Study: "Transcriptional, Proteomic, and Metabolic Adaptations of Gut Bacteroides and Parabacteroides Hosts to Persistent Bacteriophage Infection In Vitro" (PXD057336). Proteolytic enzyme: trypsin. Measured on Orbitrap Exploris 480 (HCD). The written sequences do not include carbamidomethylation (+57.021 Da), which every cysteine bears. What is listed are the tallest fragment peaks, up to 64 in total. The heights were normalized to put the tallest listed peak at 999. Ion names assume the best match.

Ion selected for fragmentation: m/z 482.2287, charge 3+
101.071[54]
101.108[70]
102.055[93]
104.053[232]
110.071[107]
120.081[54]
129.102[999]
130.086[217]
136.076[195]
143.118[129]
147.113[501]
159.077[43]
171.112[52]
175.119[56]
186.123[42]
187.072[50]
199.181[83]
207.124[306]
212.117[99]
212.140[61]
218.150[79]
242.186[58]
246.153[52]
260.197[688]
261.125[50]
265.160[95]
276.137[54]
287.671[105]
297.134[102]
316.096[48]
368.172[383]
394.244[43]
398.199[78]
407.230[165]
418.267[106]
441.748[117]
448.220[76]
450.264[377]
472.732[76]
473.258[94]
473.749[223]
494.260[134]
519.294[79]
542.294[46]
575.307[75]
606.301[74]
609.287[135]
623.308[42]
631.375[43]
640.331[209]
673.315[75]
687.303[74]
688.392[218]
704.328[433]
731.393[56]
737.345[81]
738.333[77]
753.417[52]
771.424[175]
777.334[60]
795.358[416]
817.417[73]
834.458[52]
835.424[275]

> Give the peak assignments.
y1 +K = 147.113; y3 +PY = 407.230; y4 +S = 494.260; y5 +D = 609.287; y6 +E = 738.333; y7 +G = 795.358; y11^2 = 673.315; b4 = 519.294; y1-H2O = 129.102; y1-NH3 = 130.086; y7-H2O = 777.334; Imm-Q = 101.071; Imm-K = 101.108; Imm-E = 102.055; Imm-M = 104.053; Imm-Y = 136.076

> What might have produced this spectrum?
VKQYMGEDSPYK (99%)
Probably mixed in: KM[Oxidation]LAEDLK, 2+, precursor 482.26. Ions: y2 = 260.197; b2 = 276.137; y5 = 575.307; y6 = 688.392; b6 = 704.328; b7 = 817.417; y7 = 835.424